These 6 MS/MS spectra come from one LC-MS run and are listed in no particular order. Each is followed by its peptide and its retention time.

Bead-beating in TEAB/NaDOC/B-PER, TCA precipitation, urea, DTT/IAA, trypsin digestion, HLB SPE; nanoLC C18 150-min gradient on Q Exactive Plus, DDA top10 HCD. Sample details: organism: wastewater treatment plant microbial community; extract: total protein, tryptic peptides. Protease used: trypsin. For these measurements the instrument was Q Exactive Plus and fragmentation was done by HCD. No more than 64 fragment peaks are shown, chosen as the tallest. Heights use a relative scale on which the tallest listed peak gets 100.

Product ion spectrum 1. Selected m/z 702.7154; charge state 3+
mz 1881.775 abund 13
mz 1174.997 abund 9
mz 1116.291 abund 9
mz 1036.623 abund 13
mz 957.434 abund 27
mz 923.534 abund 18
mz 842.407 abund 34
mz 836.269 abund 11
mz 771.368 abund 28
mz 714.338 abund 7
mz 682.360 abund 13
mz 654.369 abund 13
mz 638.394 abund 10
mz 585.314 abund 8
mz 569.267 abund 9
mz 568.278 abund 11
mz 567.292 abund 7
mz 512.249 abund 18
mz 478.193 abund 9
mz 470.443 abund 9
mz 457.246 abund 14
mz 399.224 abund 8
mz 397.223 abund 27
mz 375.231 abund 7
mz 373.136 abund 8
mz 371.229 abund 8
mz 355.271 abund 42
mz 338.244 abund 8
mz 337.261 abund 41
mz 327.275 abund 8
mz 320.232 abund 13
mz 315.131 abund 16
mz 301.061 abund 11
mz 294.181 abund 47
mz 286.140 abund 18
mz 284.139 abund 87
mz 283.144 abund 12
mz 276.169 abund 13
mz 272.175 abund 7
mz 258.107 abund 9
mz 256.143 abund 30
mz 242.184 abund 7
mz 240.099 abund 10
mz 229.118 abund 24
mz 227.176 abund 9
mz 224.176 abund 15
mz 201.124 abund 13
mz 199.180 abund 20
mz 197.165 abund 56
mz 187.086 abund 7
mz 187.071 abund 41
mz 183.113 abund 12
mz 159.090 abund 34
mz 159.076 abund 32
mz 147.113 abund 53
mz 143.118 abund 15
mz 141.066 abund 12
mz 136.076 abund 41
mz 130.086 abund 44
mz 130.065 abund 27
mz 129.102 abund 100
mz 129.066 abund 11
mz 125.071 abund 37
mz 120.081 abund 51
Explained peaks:
- 147.113: y1
- 294.181: y2
- 457.246: y3
- 714.338: y5
- 771.368: y6
- 842.407: y7
- 957.434: y8
- 242.184: b2
- 355.271: b3
- 638.394: b5
- 923.534: b8
- 1036.623: b9
- 129.102: y1-18
- 130.086: y1-17
- 276.169: y2-18
- 567.292: y4-18
- 568.278: y4-17
- 224.176: b2-18
- 337.261: b3-18
- 338.244: b3-17
- 327.275: a3
- 129.066: internal AG
- 159.076: internal DA-28
- 187.071: internal DA
- 199.180: internal LL-28
- 201.124: internal ID-28
- 227.176: internal LL
- 229.118: internal ID
- 240.099: internal EQ-18
- 256.143: internal PW-28
- 258.107: internal EQ
- 284.139: internal PW
- 286.140: internal IDG
- 315.131: internal GEQ
- 373.136: internal DAGE
- 397.223: internal LPW
- 399.224: internal IDGL
- 478.193: internal GEQY
- 512.249: internal PWID
- 682.360: internal PWIDGL
- 120.081: imm F
- 136.076: imm Y
- 159.090: imm W
Best candidate: KLLPWIDGLLDAGEQYFK
Assignment confidence: firm
tR = 122.9 min

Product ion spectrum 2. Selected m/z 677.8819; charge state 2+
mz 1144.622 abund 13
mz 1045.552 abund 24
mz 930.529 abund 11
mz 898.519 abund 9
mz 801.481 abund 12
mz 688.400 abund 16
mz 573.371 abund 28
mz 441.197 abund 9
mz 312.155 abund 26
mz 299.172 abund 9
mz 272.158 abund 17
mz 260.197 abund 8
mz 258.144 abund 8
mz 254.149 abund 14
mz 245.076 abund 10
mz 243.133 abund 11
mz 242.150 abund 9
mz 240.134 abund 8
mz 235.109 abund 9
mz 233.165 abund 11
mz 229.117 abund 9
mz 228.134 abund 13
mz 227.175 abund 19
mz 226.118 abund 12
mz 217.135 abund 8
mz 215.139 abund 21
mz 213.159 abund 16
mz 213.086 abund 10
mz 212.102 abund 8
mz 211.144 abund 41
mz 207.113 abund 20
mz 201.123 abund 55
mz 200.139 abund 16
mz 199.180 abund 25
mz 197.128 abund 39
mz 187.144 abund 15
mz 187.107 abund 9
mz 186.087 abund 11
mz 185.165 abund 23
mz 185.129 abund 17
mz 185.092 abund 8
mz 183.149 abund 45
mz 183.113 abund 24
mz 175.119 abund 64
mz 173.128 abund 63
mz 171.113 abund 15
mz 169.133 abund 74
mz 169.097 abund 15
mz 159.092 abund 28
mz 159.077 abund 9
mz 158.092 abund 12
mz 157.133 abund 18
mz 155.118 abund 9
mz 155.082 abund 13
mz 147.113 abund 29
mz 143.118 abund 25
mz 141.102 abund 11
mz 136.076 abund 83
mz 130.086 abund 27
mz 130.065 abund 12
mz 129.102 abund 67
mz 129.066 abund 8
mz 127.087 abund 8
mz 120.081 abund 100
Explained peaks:
- 175.119: y1
- 573.371: y5
- 688.400: y6
- 801.481: y7
- 930.529: y8
- 1045.552: y9
- 1144.622: y10
- 211.144: b2
- 158.092: y1-17
- 183.149: a2
Best candidate: LPVDEIDLATLR
Assignment confidence: firm
tR = 85.6 min

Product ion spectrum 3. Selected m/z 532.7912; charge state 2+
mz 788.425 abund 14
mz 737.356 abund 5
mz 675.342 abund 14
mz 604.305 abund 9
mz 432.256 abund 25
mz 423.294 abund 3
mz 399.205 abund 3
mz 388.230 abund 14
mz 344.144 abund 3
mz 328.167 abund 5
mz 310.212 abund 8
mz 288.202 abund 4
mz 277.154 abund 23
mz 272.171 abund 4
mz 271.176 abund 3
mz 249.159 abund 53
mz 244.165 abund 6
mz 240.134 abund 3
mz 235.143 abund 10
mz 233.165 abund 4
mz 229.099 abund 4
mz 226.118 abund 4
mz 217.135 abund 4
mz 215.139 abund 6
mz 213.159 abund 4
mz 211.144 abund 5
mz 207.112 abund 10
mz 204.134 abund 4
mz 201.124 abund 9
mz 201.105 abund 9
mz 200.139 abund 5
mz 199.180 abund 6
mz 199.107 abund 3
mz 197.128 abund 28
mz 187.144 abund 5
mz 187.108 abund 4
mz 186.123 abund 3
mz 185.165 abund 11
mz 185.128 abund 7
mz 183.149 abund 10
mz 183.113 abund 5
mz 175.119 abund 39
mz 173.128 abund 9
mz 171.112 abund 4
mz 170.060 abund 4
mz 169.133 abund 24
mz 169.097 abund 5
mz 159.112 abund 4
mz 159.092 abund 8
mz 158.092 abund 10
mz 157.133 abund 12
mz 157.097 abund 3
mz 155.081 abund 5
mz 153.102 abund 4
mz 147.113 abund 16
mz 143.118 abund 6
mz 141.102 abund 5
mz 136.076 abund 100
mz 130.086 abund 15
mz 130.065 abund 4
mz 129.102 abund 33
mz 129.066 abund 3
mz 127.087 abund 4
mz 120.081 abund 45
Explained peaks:
- 175.119: y1
- 288.202: y2
- 432.256: y4
- 604.305: y6
- 675.342: y7
- 788.425: y8
- 277.154: b2
- 158.092: y1-17
- 271.176: y2-17
- 249.159: a2
- 129.066: internal AG
- 157.133: internal LA-28
- 173.128: internal SI-28
- 183.113: internal SI-18
- 185.128: internal LA
- 201.124: internal SI
- 136.076: imm Y
Best candidate: LYLAGDGSIR
Assignment confidence: firm
tR = 45.7 min

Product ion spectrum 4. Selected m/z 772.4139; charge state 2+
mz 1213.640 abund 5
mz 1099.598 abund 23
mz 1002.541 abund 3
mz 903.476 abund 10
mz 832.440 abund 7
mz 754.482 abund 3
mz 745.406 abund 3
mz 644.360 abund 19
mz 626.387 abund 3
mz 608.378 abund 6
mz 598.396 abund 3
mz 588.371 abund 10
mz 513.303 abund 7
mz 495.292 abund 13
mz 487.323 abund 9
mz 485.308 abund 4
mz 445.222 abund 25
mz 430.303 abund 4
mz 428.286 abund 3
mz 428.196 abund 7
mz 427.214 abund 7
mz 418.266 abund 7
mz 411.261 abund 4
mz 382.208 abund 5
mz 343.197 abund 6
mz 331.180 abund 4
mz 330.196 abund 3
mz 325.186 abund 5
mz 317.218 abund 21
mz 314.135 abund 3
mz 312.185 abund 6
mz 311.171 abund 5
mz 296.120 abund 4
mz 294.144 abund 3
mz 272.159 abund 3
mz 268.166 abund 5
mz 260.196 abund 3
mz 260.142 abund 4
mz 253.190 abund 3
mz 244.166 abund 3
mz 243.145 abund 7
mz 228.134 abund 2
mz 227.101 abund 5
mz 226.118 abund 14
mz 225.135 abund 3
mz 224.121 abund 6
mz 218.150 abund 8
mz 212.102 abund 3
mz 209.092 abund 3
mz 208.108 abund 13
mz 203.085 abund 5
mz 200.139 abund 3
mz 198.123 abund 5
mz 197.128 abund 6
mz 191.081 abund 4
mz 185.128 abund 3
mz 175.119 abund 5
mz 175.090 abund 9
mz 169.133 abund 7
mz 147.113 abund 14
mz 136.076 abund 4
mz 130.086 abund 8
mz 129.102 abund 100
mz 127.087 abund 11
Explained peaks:
- 147.113: y1
- 218.150: y2
- 418.266: y4
- 644.360: y6
- 745.406: y7
- 832.440: y8
- 903.476: y9
- 1002.541: y10
- 1099.598: y11
- 1213.640: y12
- 203.085: b2
- 331.180: b3
- 445.222: b4
- 129.102: y1-18
- 130.086: y1-17
- 200.139: y2-18
- 427.214: b4-18
- 428.196: b4-17
- 175.090: a2
- 268.166: internal PVA
- 272.159: internal SIA
- 311.171: internal NPV
- 314.135: internal PES
- 382.208: internal NPVA
Best candidate: AMKNPVASTPESIAK
Assignment confidence: firm
tR = 30.4 min

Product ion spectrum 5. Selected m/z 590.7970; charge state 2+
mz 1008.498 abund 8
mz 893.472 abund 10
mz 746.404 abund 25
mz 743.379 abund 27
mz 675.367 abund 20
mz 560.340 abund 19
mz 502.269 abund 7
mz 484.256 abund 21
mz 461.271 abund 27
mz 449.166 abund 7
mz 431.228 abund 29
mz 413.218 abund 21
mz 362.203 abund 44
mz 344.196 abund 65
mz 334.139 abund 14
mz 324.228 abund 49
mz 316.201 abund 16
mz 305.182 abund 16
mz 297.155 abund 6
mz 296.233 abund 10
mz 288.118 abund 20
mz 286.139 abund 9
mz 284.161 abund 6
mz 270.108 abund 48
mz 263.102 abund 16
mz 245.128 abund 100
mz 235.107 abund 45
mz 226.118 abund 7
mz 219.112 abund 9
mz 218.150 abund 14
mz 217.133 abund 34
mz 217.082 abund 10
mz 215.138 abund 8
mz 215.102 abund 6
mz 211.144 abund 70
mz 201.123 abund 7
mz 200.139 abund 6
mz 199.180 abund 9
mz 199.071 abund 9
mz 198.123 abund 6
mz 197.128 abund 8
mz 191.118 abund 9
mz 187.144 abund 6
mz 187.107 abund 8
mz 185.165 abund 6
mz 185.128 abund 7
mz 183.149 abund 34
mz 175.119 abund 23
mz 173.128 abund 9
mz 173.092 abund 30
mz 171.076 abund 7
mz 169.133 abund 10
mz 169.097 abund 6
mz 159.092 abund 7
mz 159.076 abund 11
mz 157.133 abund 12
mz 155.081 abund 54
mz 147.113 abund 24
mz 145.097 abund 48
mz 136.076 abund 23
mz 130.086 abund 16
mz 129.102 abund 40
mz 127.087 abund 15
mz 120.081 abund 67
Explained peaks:
- 147.113: y1
- 218.150: y2
- 305.182: y3
- 362.203: y4
- 461.271: y5
- 560.340: y6
- 675.367: y7
- 746.404: y8
- 893.472: y9
- 1008.498: y10
- 173.092: b2
- 288.118: b3
- 129.102: y1-18
- 130.086: y1-17
- 200.139: y2-18
- 201.123: y2-17
- 344.196: y4-18
- 155.081: b2-18
- 270.108: b3-18
- 145.097: a2
- 159.076: internal SA
- 187.107: internal DV-28
- 191.118: internal FA-28
- 199.071: internal TD-18
- 215.102: internal DV
- 217.082: internal TD
- 219.112: internal FA
- 235.107: internal DF-28
- 263.102: internal DF
- 286.139: internal ADV
- 334.139: internal DFA
- 449.166: internal DFAD
- 120.081: imm F
Best candidate: ATDFADVVGSAK
Assignment confidence: firm
tR = 49.0 min

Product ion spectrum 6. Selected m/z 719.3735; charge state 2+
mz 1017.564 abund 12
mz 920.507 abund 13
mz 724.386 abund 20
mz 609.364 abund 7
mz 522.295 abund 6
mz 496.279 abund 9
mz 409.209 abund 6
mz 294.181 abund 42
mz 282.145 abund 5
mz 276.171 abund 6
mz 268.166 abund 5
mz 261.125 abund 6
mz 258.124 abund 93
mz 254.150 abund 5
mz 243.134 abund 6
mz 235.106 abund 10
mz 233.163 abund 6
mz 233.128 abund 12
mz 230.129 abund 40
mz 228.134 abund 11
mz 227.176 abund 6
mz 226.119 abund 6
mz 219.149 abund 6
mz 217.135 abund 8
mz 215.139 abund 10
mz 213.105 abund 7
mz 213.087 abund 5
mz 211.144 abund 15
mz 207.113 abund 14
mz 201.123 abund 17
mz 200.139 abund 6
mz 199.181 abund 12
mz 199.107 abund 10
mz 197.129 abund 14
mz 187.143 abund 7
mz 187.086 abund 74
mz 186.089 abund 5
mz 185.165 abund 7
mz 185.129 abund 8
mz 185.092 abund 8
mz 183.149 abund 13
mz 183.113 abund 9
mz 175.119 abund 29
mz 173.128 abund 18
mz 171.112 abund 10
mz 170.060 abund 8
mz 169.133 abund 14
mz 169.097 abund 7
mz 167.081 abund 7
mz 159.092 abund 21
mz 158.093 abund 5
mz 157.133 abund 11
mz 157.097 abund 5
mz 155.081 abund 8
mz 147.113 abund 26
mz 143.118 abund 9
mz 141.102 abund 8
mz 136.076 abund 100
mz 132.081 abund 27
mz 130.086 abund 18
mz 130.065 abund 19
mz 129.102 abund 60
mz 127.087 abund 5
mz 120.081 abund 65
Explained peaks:
- 147.113: y1
- 294.181: y2
- 409.209: y3
- 522.295: y4
- 920.507: y8
- 1017.564: y9
- 258.124: b2
- 129.102: y1-18
- 130.086: y1-17
- 276.171: y2-18
- 230.129: a2
- 171.112: internal PT-28
- 173.128: internal TV-28
- 183.113: internal TV-18
- 199.107: internal PT
- 201.123: internal TV
- 233.128: internal YP-28
- 261.125: internal YP
- 496.279: internal PPTTV
- 609.364: internal PPTTVI
- 120.081: imm F
- 136.076: imm Y
- 159.092: imm W
Best candidate: AWYPPTTVIDFK
Assignment confidence: firm
tR = 91.2 min